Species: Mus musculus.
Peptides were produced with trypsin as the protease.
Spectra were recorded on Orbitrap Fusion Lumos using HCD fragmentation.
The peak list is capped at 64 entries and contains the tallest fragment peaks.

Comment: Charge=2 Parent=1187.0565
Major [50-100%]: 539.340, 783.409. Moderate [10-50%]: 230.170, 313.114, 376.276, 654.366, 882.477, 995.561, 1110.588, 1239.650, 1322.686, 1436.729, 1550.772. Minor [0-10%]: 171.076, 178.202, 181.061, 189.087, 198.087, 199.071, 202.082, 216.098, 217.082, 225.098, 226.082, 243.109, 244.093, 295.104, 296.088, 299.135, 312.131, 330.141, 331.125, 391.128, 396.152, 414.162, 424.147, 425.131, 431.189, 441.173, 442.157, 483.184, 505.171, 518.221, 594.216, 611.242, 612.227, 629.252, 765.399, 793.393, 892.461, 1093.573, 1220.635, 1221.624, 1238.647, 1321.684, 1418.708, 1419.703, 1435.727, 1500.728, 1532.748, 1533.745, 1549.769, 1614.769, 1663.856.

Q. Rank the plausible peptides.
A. TSQNSELNNM[Oxidation]QDLVEDYK[TMT6plex]
Assignment confidence: 0.99
Competing matches: none

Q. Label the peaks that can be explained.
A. {"b2-H2O+": 171.076, "b2+": 189.087, "int SQ-H2O": 198.087, "int SE-H2O": 199.071, "int NS": 202.082, "int SQ": 216.098, "int SE": 217.082, "tag ion": 230.170, "int QN": 243.109, "int QD": 244.093, "b3-H2O+": 299.135, "int SQN-H2O": 312.131, "int NSE-H2O": 313.114, "int SQN": 330.141, "int NSE": 331.125, "y1+": 376.276, "int M[Oxidation]QD": 391.128, "b4-NH3+": 414.162, "b4+": 431.189, "int NM[Oxidation]QD": 505.171, "b5+": 518.221, "y2+": 539.340, "b6-H2O+": 629.252, "y3+": 654.366, "y4-H2O+": 765.399, "y4+": 783.409, "y5+": 882.477, "y6+": 995.561, "y7+": 1110.588, "y8-H2O+": 1220.635, "y8-NH3+": 1221.624, "y8+": 1238.647, "y8+ iso1": 1239.650, "y9-CH4SO+": 1321.684, "y9-CH4SO+ iso1": 1322.686, "y10-CH4SO+": 1435.727, "y10-CH4SO+ iso1": 1436.729, "y11-CH4SO+": 1549.769, "y11-CH4SO+ iso1": 1550.772}

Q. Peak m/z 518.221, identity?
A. Peak m/z 518.221 -> b5+: the first 5 residues (TSQNS), charge 1+.

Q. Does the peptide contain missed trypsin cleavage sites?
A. No, none.

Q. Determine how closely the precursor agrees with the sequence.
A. The calculated m/z comes out at 1187.0575, for an error of -0.9 ppm.

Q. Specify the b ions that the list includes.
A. b2, b4 and b5.